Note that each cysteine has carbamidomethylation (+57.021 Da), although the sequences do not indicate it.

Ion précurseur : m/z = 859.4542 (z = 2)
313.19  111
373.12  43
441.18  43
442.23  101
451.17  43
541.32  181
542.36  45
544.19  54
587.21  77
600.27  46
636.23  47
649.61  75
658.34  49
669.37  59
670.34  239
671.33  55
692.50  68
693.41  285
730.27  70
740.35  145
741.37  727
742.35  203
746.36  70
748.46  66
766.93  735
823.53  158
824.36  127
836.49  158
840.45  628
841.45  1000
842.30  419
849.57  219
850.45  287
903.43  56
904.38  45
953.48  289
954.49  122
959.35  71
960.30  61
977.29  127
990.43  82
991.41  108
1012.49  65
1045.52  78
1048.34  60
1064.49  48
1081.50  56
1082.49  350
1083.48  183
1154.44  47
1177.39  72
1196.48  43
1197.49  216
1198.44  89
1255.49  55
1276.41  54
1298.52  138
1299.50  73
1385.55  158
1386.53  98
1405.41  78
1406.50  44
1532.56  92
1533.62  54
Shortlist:
#1 GQFSTDELVAEVEK(+4)R(+6) 99%
Mods: a SILAC label on K14 and a heavy SILAC label on R15; Chemical formula: C67[13C]6H114[2H]4N20O27; Calculated mass: 1716.8928 Da; Precursor error: +0.6 ppm; Explained intensity: 62%; Bond coverage: 12 of 14
Ion assignments: {"313.19": "y2", "442.23": "y3", "541.32": "y4", "542.36": "y4 isotope", "636.23": "b6", "670.34": "y5", "671.33": "y5 isotope", "693.41": "y12^2+", "741.37": "y6", "742.35": "y6 isotope", "766.93": "y13^2+", "840.45": "y7", "850.45": "parent-H2O^2+", "953.48": "y8", "954.49": "y8 isotope", "959.35": "b9-H2O", "977.29": "b9", "1048.34": "b10", "1064.49": "y9-H2O", "1082.49": "y9", "1083.48": "y9 isotope", "1177.39": "b11", "1197.49": "y10", "1198.44": "y10 isotope", "1276.41": "b12", "1298.52": "y11", "1299.50": "y11 isotope", "1385.55": "y12", "1386.53": "y12 isotope", "1405.41": "b13", "1406.50": "b13 isotope", "1532.56": "y13", "1533.62": "y13 isotope"}

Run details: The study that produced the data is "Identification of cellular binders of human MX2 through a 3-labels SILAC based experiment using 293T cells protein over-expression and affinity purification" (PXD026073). organism=Homo sapiens. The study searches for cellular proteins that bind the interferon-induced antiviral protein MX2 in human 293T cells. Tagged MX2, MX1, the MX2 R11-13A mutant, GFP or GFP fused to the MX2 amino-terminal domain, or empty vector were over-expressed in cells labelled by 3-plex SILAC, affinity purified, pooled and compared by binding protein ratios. The sample: strain: 293T; material: cell lysate; extract: streptavidin affinity purification. The protease used was trypsin. Mass spectrometer: LTQ Orbitrap Velos. Low-resolution MS/MS; allow 0.5 m/z on fragment masses.